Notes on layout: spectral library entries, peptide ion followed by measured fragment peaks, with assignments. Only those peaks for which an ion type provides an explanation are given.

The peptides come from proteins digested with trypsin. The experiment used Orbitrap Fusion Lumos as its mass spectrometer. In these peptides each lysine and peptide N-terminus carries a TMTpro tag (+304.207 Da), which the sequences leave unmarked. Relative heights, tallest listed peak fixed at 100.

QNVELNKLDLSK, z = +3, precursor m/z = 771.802
> 305.2140 ... 37 cleaved tag
> 433.2724 ... 41 b1
> 451.3193 ... 60 y1
> 538.3513 ... 57 y2
> 547.3138 ... 31 b2
> 646.3845 ... 34 b3
> 651.4351 ... 83 y3
> 656.4261 ... 13 y6 2+
> 717.9306 ... 44 b7 2+
> 766.4617 ... 77 y4
> 775.4249 ... 48 b4
> 831.9860 ... 100 b9 2+
> 834.5167 ... 19 y9 2+
> 879.5450 ... 42 y5
> 932.0473 ... 17 b11 2+
> 941.0641 ... 31 y11 2+
Match probability: 0.99

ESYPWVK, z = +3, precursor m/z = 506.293
> 136.0755 ... 22 Y immonium
> 256.1440 ... 14 internal PW-CO
> 284.1389 ... 20 internal PW
> 305.2155 ... 10 cleaved tag
> 434.2561 ... 22 b1
> 451.3196 ... 100 y1
> 493.2959 ... 6 a2
> 503.2765 ... 12 b2-H2O
> 521.2884 ... 53 b2
> 550.3874 ... 64 y2
> 656.3565 ... 36 a3
> 666.3414 ... 19 b3-H2O
> 684.3521 ... 97 b3
> 736.4672 ... 15 y3
> 967.4897 ... 5 b5
Match probability: 0.99

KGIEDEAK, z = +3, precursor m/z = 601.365
> 305.2138 ... 62 cleaved tag
> 397.7726 ... 32 b2 2+
> 451.3201 ... 99 y1
> 454.3158 ... 41 b3 2+
> 522.3572 ... 62 y2
> 576.3474 ... 100 b5 2+
> 640.8708 ... 50 b6 2+
> 651.4003 ... 83 y3
> 676.3893 ... 33 b7 2+
> 766.4269 ... 45 y4
> 895.4629 ... 55 y5
> 1065.5758 ... 56 y7
Match probability: 0.99

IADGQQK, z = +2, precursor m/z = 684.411
> 305.2143 ... 39 cleaved tag
> 390.3039 ... 40 a1
> 418.2991 ... 83 b1
> 451.3206 ... 48 y1
> 489.3362 ... 28 b2
> 562.3495 ... 11 y2-NH3
> 579.3784 ... 36 y2
> 604.3632 ... 100 b3
> 661.3824 ... 13 b4
> 675.4065 ... 15 parent-H2O 2+
> 675.8978 ... 22 parent-NH3 2+
> 707.4385 ... 12 y3
> 747.4338 ... 11 y4-NH3
> 761.4534 ... 10 a5
> 764.4586 ... 93 y4
> 789.4467 ... 30 b5
> 862.4581 ... 13 y5-NH3
> 879.4871 ... 31 y5
> 917.5014 ... 36 b6
> 950.5222 ... 66 y6
Match probability: 0.99